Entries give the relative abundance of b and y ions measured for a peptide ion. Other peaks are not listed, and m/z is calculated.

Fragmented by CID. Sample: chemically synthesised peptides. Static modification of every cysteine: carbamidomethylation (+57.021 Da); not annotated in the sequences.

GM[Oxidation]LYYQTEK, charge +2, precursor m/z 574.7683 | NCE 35
205.064 (0.320) b2
276.155 (0.040) y2
318.148 (0.320) b3
377.203 (0.180) y3
472.740 (0.030) y7 2+
481.212 (0.290) b4
505.262 (0.180) y4
546.258 (0.040) y8 2+
644.275 (0.120) b5
668.325 (0.800) y5
772.333 (0.110) b6
831.388 (0.960) y6
873.381 (0.030) b7
944.472 (1.000) y7
1002.424 (0.060) b8

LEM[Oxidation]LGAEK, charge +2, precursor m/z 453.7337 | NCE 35
147.113 (0.020) y1
243.134 (0.330) b2
259.153 (0.010) y5 2+
276.155 (0.030) y2
332.670 (0.040) y6 2+
347.193 (0.040) y3
390.169 (0.170) b3
397.192 (0.060) y7 2+
404.214 (0.280) y4
503.253 (0.050) b4
517.298 (0.300) y5
560.275 (0.020) b5
631.312 (0.030) b6
664.333 (1.000) y6
760.355 (0.050) b7
793.376 (0.170) y7

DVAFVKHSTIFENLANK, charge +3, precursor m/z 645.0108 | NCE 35
215.103 (0.091) b2
261.156 (0.091) y2
286.140 (0.091) b3
332.193 (0.055) y3
399.219 (0.036) b7 2+
418.219 (0.073) y7 2+
433.208 (0.073) b4
442.735 (0.073) b8 2+
445.277 (0.055) y4
474.761 (0.073) y8 2+
493.259 (0.073) b9 2+
525.285 (0.036) y9 2+
532.277 (0.182) b5
549.801 (0.200) b10 2+
559.320 (0.200) y5
568.801 (0.109) y10 2+
623.335 (0.127) b11 2+
637.330 (0.327) y11 2+
660.372 (0.036) b6
687.856 (0.109) b12 2+
688.362 (0.327) y6
701.378 (0.073) y12 2+
744.878 (0.164) b13 2+
750.912 (0.382) y13 2+
797.430 (0.073) b7
801.420 (0.109) b14 2+
824.446 (0.545) y14 2+
835.431 (0.636) y7
836.938 (0.527) b15 2+
859.965 (1.000) y15 2+
884.462 (0.109) b8
893.960 (0.073) b16 2+
909.499 (0.055) y16 2+
948.515 (0.200) y8
985.510 (0.036) b9
1049.563 (0.055) y9
1098.594 (0.036) b10
1136.595 (0.036) y10
1273.654 (0.018) y11

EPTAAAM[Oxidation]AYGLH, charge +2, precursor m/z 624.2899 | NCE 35
269.161 (0.030) y2
326.182 (0.420) y3
354.163 (0.030) y6 2+
389.681 (0.010) y7 2+
399.187 (0.020) b4
425.200 (0.050) y8 2+
460.718 (0.070) y9 2+
470.225 (0.040) b5
489.246 (0.260) y4
511.242 (0.330) y10 2+
541.262 (0.040) b6
559.769 (0.030) y11 2+
560.283 (0.310) y5
688.297 (0.020) b7
707.318 (0.370) y6
759.334 (0.020) b8
778.355 (1.000) y7
849.392 (0.440) y8
920.429 (0.070) y9
922.398 (0.060) b9
979.419 (0.020) b10
1021.477 (0.040) y10
1092.503 (0.060) b11